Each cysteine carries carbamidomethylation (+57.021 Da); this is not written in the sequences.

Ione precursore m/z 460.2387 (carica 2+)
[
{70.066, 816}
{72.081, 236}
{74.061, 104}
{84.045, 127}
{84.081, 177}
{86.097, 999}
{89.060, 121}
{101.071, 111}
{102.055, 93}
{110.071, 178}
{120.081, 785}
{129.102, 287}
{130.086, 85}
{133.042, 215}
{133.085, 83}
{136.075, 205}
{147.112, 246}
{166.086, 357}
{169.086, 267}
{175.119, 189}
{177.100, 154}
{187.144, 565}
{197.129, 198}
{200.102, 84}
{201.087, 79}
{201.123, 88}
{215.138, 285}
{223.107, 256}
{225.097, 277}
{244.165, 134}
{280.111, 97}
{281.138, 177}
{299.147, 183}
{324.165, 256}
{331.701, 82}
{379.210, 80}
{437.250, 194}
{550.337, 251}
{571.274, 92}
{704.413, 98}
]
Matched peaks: 72.08 -> imm. V | 86.10 -> imm. L/I | 110.07 -> imm. H | 120.08 -> imm. F | 166.09 -> y1 | 223.11 -> y2 | 225.10 -> b2 | 324.17 -> b3 | 437.25 -> b4 | 550.34 -> b5
Candidate: SHVLLM(+15.99)GF (prob. 99%)
PTMs: oxidation on M6
Theoretical neutral mass: 918.4633 Da
Cleavages seen: 6 of 7
Observed mass: 918.463 Da
Peptide ends: one end was not made by the enzyme

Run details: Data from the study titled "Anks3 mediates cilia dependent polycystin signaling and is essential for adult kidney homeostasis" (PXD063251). The sample under study is from Mus musculus. The sample: strain: Pkd1 flox/flox; Pax8rtTA; TetOCre; material: primary kidney cell culture; extract: anti-Anks3 immunoprecipitate, 75 kDa gel band. Protein cleavage by trypsin. Note that the instrument was Q Exactive Plus.